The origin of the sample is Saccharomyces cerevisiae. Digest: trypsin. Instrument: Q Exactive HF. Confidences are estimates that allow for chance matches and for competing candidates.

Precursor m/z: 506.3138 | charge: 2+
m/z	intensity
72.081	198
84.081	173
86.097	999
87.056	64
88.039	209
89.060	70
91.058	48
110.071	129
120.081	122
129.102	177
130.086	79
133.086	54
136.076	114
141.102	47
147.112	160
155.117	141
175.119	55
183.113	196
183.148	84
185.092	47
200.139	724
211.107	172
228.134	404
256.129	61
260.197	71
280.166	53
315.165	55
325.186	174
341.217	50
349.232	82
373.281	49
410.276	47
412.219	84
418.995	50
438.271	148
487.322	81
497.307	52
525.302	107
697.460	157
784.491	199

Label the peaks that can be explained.
84.081 (immonium K-NH3), 86.097 (immonium L/I), 87.056 (a1), 129.102 (y1-H2O), 130.086 (y1-NH3), 147.112 (y1), 185.092 (internal SP), 200.139 (a2), 211.107 (b2-NH3), 228.134 (b2), 260.197 (y2), 315.165 (b3), 325.186 (internal PIN), 341.217 (internal INL), 349.232 (y6^2), 373.281 (y3), 412.219 (b4), 438.271 (internal PINL), 487.322 (y4), 497.307 (parent-H2O^2), 525.302 (b5), 697.460 (y6), 784.491 (y7)

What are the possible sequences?
NLSPINLLK
Match confidence: secure, 99%

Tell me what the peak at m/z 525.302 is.
m/z 525.302 is due to b5, that is, the first 5 residues (NLSPI), charge 1+.

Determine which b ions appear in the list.
b2, b3, b4 and b5.

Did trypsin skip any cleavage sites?
It has none.